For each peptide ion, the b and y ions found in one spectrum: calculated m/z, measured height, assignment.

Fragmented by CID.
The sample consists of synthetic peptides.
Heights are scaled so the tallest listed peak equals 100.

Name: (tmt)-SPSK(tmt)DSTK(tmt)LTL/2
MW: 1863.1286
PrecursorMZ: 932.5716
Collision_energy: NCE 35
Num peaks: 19
317.202 8 b1
487.290 9 b5^2
682.432 2 y8^2
703.492 9 y4
725.948 2 y9^2
759.958 73 b8^2
774.474 100 y10^2
804.539 6 y5
816.500 65 b9^2
858.545 41 b4
867.024 71 b10^2
891.571 88 y6
973.572 94 b5
1006.598 10 y7
1060.604 3 b6
1161.652 5 b7
1363.856 4 y8
1450.888 2 y9
1547.941 23 y10

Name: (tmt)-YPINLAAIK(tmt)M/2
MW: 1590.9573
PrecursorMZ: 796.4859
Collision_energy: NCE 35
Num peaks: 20
393.234 41 b1
438.283 2 y6^2
490.286 2 b2
507.316 21 y2
551.846 1 y8^2
600.373 5 y9^2
603.370 7 b3
620.400 14 y3
691.437 19 y4
717.413 15 b4
721.960 37 b9^2
762.474 22 y5
830.497 10 b5
875.559 8 y6
901.534 10 b6
972.572 13 b7
989.602 12 y7
1085.656 12 b8
1102.686 5 y8
1199.738 100 y9

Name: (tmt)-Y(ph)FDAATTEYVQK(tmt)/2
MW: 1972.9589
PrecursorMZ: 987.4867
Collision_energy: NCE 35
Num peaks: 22
376.276 17 y1
473.200 11 b1
504.334 22 y2
603.403 14 y3
620.268 7 b2
735.295 100 b3
766.466 29 y4
806.332 18 b4
877.369 26 b5
895.509 14 y5
978.417 28 b6
996.556 12 y6
1079.465 4 b7
1097.604 24 y7
1168.641 16 y8
1208.507 8 b8
1239.678 77 y9
1354.705 8 y10
1371.571 10 b9
1470.639 14 b10
1501.774 11 y11
1598.698 10 b11

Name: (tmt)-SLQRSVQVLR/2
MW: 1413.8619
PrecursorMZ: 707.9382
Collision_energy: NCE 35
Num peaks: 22
288.203 5 y2
317.202 7 b1
387.271 6 y3
429.269 2 y7^2
430.286 7 b2
450.777 2 b6^2
493.299 2 y8^2
514.806 27 b7^2
549.841 21 y9^2
558.345 16 b3
564.340 53 b8^2
614.398 14 y5
620.882 100 b9^2
701.430 25 y6
714.446 7 b4
801.478 6 b5
857.532 2 y7
900.546 6 b6
1028.605 7 b7
1098.674 2 y9
1127.673 12 b8
1240.757 98 b9